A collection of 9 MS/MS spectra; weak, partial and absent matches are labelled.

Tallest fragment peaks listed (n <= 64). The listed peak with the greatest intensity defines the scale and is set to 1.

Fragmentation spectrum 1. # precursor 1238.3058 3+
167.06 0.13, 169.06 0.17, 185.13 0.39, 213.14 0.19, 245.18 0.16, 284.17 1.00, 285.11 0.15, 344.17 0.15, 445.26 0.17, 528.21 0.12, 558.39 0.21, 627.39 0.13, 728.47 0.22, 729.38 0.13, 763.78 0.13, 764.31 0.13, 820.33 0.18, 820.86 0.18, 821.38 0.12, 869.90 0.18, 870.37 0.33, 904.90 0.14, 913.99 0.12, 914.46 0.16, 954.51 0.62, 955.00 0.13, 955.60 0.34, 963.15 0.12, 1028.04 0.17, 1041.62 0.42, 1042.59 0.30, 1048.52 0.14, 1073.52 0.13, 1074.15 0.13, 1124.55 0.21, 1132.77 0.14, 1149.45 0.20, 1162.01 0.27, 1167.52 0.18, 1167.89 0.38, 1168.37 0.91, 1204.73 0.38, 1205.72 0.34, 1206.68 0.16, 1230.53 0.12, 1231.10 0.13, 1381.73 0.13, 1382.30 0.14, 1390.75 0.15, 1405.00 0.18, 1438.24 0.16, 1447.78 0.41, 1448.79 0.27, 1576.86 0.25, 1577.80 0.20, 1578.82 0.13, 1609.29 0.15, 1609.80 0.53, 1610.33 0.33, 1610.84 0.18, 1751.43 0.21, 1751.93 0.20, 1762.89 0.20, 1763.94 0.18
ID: none found

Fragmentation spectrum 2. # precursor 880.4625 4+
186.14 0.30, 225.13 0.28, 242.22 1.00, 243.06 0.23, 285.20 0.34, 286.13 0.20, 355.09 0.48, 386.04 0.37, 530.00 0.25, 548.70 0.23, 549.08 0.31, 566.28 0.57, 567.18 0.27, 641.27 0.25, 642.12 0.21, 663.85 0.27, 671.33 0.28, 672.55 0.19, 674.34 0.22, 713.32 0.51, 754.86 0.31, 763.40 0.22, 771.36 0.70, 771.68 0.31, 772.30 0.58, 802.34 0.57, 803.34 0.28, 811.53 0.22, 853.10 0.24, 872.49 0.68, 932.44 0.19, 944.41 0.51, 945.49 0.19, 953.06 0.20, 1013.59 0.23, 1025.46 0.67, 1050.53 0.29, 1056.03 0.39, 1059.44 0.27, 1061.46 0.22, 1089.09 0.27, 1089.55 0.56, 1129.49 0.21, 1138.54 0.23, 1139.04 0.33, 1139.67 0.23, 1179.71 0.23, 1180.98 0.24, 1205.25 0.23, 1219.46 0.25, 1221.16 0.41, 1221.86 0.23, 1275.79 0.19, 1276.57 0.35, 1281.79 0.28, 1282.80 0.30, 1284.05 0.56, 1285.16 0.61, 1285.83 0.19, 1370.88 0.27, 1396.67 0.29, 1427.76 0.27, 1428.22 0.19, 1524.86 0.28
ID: IQLAAGIDGIQYVQFDYVKN(deam)GQPEQAPLRGTK (prob. 0.80); or another sequence or form (prob. 0.20)
Identified fragments:
- b_2-NH3, 225.13
- b_2, 242.22
- b_3, 355.09
- y_10 2+, 549.08
- y_12 2+, 641.27
- y_6, 671.33
- a_9, 811.53
- y_18 2+, 1025.46
- y_19 2+, 1089.09
- y_20 2+, 1138.54
- y_12, 1281.79
- y_22 2+, 1284.05
- y_13, 1396.67
- y_14, 1524.86

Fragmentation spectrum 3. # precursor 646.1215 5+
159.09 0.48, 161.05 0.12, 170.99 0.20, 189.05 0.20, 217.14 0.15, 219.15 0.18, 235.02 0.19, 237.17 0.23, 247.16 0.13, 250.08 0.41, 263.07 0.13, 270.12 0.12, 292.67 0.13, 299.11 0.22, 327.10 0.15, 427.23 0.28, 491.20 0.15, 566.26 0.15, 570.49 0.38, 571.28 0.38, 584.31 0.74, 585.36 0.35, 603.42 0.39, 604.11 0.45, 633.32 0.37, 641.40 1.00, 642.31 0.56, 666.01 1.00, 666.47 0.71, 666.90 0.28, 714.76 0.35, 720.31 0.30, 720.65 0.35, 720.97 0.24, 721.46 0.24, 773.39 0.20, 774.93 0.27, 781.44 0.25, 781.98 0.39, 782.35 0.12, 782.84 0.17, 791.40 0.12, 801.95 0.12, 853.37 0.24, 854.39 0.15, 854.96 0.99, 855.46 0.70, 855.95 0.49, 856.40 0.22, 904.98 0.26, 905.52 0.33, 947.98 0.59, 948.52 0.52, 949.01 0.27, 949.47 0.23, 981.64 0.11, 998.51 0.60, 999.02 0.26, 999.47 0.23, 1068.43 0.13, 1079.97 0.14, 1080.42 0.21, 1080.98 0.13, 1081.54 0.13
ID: ASTDFVGLNYYTSVFSNHLEKPD(cam)PSKPR (prob. 0.25); or ASTDFVGLNYYTSVFSNHLEKPDPSK(cam)PR (prob. 0.10); or another sequence or form (prob. 0.65)
Too few site-determining ions to place the modification firmly.
Identified fragments, assuming the first:
- b_2, 159.09
- y_5 2+, 292.67
- y_7 2+, 427.23
- y_5-H2O, 566.26
- y_14 3+, 570.49
- y_5, 584.31
- y_5 isotope, 585.36
- y_15 3+ or b_6-H2O, 603.42
- y_18 3+, 720.65
- b_8-H2O, 773.39
- y_19 3+, 774.93
- y_13 2+, 781.44
- b_8, 791.40
- y_7, 853.37
- y_7 isotope, 854.39
- y_14 2+, 854.96
- b_9, 905.52
- y_16 2+, 947.98
- y_8, 981.64
- y_17 2+, 998.51
- b_10, 1068.43
- y_18 2+, 1080.42

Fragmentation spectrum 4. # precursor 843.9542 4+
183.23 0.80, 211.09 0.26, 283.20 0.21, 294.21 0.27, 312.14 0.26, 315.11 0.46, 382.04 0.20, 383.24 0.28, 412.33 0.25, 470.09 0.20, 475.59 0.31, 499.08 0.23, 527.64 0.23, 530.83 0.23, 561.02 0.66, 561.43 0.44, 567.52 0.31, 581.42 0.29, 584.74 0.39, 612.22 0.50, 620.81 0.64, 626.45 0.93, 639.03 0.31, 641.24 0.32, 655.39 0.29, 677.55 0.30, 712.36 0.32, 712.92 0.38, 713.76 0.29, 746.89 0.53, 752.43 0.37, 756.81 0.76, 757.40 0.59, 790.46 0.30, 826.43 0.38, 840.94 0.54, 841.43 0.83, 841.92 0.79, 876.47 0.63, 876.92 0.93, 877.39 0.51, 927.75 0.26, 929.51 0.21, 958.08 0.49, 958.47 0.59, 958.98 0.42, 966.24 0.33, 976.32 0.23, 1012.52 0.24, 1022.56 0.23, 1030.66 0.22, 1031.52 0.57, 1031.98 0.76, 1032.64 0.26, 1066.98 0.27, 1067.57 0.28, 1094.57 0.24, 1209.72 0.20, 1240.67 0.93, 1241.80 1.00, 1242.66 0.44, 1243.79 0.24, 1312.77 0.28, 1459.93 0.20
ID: K(cam)IIGFHGSAGGNLNSLGAYFAPLTTTTPLTPAK (prob. 0.25); or KIIGFH(cam)GSAGGNLNSLGAYFAPLTTTTPLTPAK (prob. 0.10); or another sequence or form (prob. 0.65)
Too few site-determining ions to place the modification firmly.
Identified fragments, assuming the first:
- y_3, 315.11
- b_3, 412.33
- b_17 3+, 561.02
- b_18 3+, 584.74
- y_12 2+, 620.81
- y_6, 626.45
- b_19 3+, 639.03
- b_13 2+, 655.39
- b_14 2+, 712.36
- b_17 2+, 841.43
- b_18 2+, 876.92
- y_9, 929.51
- b_19 2+, 958.47
- y_10-H2O, 1012.52
- b_20-H2O 2+, 1022.56
- y_10, 1030.66
- b_20 2+, 1031.98
- b_21 2+, 1066.98
- y_12, 1240.67

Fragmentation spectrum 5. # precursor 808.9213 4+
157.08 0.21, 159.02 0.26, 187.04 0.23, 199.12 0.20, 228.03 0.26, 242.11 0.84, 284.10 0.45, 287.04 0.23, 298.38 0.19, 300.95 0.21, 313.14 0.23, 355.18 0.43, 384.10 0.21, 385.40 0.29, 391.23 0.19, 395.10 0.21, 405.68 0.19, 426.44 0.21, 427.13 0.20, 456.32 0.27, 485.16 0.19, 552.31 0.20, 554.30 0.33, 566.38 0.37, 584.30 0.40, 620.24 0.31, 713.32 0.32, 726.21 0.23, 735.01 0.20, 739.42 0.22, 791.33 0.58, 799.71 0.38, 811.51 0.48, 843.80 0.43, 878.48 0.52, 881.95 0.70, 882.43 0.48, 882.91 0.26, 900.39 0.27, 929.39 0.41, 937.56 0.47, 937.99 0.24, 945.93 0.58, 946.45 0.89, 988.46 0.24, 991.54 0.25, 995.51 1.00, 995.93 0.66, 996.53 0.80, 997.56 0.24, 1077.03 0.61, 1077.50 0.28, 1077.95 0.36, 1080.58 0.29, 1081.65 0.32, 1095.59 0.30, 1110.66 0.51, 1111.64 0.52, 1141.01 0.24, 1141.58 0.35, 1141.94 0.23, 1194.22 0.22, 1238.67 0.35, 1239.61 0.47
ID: IQLAAGIDGIQYVQFDYVKN(deam)GQPEQAPLR (prob. 0.45); or IQLAAGIDGIQYVQFDYVKNGQ(deam)PEQAPLR (prob. 0.25); or another sequence or form (prob. 0.30)
Too few site-determining ions to place the modification firmly.
Identified fragments, assuming the first:
- y_1-H2O, 157.08
- b_2, 242.11
- b_3, 355.18
- y_7 2+, 405.68
- y_4, 456.32
- b_6, 554.30
- y_5-H2O, 566.38
- y_5, 584.30
- y_6, 713.32
- y_15 2+, 881.95
- y_16 2+, 946.45
- y_9, 995.51
- y_17 2+, 995.93
- y_18 2+, 1077.03
- b_11, 1080.58
- y_10 or b_20-H2O 2+, 1110.66
- y_19 2+, 1141.01
- y_11, 1238.67

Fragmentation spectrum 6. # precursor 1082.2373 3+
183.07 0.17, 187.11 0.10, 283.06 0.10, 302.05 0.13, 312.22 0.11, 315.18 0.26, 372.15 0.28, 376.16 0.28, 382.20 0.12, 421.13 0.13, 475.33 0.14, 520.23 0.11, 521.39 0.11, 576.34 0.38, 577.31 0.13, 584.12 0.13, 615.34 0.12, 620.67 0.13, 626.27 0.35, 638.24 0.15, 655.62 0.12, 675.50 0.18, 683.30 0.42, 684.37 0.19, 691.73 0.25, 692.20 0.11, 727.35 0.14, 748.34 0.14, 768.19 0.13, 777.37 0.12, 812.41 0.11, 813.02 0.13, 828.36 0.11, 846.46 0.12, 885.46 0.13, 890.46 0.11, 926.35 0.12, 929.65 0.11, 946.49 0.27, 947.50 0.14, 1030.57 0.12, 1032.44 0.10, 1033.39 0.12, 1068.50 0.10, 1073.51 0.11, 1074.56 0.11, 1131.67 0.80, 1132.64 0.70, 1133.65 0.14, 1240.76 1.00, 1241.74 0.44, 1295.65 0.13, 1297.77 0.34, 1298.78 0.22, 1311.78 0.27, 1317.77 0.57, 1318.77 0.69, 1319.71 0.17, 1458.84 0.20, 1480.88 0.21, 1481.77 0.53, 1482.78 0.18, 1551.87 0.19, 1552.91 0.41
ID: IIGFH(cam)GSAGGNLNSLGAYFAPLTTTTPLTPAK (prob. 0.60); or another sequence or form (prob. 0.40)
Identified fragments:
- y_3, 315.18
- y_6, 626.27
- y_7, 727.35
- b_15 2+, 748.34
- b_16 2+, 777.37
- b_17 2+, 812.41
- y_8, 828.36
- y_9, 929.65
- y_10, 1030.57
- y_20 2+, 1032.44
- b_11, 1068.50
- y_12, 1240.76
- y_12 isotope, 1241.74
- b_13, 1295.65
- y_13, 1311.78
- y_14, 1458.84
- b_16, 1552.91

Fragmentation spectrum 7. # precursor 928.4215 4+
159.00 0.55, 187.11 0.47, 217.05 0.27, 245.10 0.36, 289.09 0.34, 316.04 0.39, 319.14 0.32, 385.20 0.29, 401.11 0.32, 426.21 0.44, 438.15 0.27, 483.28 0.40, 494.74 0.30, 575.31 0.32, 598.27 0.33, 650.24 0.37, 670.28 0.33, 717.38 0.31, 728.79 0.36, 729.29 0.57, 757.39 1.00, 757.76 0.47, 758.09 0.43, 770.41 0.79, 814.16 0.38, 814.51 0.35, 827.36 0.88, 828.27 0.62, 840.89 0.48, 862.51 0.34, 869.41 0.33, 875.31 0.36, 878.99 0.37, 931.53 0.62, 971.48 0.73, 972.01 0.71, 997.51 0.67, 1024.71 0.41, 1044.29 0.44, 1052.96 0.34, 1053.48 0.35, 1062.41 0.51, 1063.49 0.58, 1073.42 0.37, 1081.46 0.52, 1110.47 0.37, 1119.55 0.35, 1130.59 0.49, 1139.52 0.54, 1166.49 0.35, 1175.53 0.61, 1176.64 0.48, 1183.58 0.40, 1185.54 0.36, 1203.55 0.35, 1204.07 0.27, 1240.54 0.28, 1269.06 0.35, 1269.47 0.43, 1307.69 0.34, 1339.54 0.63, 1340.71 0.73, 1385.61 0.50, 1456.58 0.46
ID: DKYANPEIMIMENGYGEELGASDSVAVGTADH(cam)NR (prob. 0.55); or DKYANPEIMIMENGYGEELGASDSVAVGTAD(cam)HNR (prob. 0.20); or another sequence or form (prob. 0.25)
Too few site-determining ions to place the modification firmly.
Identified fragments, assuming the first:
- y_2, 289.09
- y_3, 483.28
- y_4, 598.27
- y_6, 770.41
- y_7, 827.36
- b_8, 931.53
- y_19 2+, 971.48
- y_9, 997.51
- y_20 2+, 1052.96
- b_9, 1062.41
- y_21 2+, 1081.46
- b_10, 1175.53
- b_10 isotope, 1176.64
- y_11, 1183.58
- y_13, 1385.61
- y_14, 1456.58

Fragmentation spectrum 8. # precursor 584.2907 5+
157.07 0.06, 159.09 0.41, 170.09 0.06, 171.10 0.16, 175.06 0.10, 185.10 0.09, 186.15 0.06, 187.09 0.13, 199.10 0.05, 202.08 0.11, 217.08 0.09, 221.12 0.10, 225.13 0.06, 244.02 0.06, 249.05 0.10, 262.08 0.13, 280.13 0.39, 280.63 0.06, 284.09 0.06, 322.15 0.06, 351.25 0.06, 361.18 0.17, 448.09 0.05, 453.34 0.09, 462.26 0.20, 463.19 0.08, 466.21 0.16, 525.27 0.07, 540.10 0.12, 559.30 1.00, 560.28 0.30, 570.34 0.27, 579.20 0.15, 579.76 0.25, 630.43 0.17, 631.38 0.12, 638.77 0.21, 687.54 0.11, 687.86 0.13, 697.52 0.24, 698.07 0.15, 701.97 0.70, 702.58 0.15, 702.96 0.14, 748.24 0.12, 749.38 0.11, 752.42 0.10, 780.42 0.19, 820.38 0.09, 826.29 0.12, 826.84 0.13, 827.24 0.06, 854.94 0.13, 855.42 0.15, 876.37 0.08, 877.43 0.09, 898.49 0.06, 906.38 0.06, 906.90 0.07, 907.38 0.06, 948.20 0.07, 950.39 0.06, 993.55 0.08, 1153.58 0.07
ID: IGIAHSPAWFEPH(cam)DLKDSNDAPTVSR (prob. 0.10); or IGIAHSPAWFEPHDLK(cam)DSNDAPTVSR (prob. 0.10); or IGIAHSPAWFEPHDLKDSND(cam)APTVSR (prob. 0.05); or another sequence or form (prob. 0.75)
Too few site-determining ions to place the modification firmly.
Identified fragments, assuming the first:
- y_1-H2O, 157.07
- imm. W, 159.09
- b_2, 171.10
- y_1, 175.06
- y_2, 262.08
- y_5 2+, 280.13
- b_3, 284.09
- y_3, 361.18
- y_4, 462.26
- y_4 isotope, 463.19
- y_5, 559.30
- y_5 isotope, 560.28
- y_15 3+, 570.34
- b_6, 579.20
- y_6, 630.43
- y_19 3+, 748.24
- y_20 3+, 780.42
- y_15 2+, 854.94

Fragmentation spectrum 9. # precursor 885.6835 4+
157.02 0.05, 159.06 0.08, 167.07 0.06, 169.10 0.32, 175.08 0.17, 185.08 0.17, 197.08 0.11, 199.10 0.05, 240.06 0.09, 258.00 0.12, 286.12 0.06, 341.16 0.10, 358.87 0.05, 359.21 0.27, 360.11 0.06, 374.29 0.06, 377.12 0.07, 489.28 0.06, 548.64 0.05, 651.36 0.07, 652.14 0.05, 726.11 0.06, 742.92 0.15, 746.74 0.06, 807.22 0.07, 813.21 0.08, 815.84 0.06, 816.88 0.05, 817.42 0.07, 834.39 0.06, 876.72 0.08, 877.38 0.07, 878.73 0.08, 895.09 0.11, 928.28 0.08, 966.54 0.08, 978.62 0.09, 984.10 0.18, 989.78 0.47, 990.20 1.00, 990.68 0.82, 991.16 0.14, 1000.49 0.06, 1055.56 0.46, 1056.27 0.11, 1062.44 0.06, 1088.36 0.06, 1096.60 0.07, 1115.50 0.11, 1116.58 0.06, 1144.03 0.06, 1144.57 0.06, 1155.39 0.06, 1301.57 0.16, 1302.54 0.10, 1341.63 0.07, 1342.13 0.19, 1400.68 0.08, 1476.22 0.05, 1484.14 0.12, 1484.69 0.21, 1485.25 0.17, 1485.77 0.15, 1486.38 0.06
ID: SSTTPVPSTPLK(cam)LTAEGGETGAVWDDGSHDDVKK (prob. 0.35); or another sequence or form (prob. 0.65)
Identified fragments:
- b_2-H2O, 157.02
- imm. W, 159.06
- b_2, 175.08
- b_3-H2O or y_2-NH3, 258.00
- b_4-H2O, 359.21
- b_4-H2O isotope, 360.11
- y_3, 374.29
- b_4, 377.12
- y_4, 489.28
- y_11 2+, 651.36
- b_16 2+, 834.39
- y_25 3+, 895.09
- y_28 3+, 990.20
- y_9, 1000.49
- y_30 3+, 1055.56
- b_31 3+, 1056.27
- y_10, 1115.50
- y_10 isotope, 1116.58
- y_22 2+, 1144.03
- y_11, 1301.57
- y_11 isotope, 1302.54
- y_25 2+, 1342.13
- y_12, 1400.68
- y_28 2+, 1484.69

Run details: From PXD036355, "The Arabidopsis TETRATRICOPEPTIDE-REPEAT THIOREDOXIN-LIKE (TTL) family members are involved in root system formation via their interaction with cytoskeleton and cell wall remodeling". Sample from Arabidopsis thaliana. Two-week-old seedlings expressing TTL3-GFP or free GFP; anti-GFP microbead immunoprecipitation, SDC elution, reduction/alkylation, SP3 digestion, C18 stage-tip desalting; 50 cm PepMap C18 nanoLC on Orbitrap Fusion with CID and HCD ion-trap MS/MS. Digestion of the proteins employed trypsin. Mass spectrometer used: Orbitrap Fusion. Fragment m/z values are accurate only to about 0.5.